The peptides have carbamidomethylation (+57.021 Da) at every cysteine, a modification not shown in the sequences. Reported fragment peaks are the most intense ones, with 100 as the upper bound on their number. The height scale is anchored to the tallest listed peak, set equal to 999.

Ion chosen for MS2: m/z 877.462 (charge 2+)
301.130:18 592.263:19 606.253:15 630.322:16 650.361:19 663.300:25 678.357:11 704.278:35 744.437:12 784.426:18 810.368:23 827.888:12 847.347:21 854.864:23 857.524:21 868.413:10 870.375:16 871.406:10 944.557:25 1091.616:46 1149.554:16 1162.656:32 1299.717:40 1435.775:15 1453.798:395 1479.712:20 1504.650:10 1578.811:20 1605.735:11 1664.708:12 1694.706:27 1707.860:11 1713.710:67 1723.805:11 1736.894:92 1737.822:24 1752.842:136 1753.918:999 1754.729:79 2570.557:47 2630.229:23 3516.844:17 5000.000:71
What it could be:
- WNPGHAFSLQSIQLR [99%]
PTMs: none
Formula: C80H120N24O21
Calculated mass: 1752.9060 Da
Share of listed intensity explained: 66%
Observed mass: 1752.909 Da
Assignments: y6 = 744.437 | y7 = 857.524 | y8 = 944.557 | y9 = 1091.616 | y10 = 1162.656 | y11 = 1299.717 | y11^2+ = 650.361 | y13 = 1453.798 | y14^2+ = 784.426 | b2 = 301.130 | b5 = 592.263 | b6 = 663.300 | b7 = 810.368 | y13-H2O = 1435.775 | parent = 1753.918

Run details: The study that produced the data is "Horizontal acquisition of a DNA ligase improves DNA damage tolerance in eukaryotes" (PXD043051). Organism(s): Adineta vaga. Conditions of this sample: material: whole animal soluble protein extract. Enzyme used for proteolysis: trypsin. The instrument used was timsTOF Pro.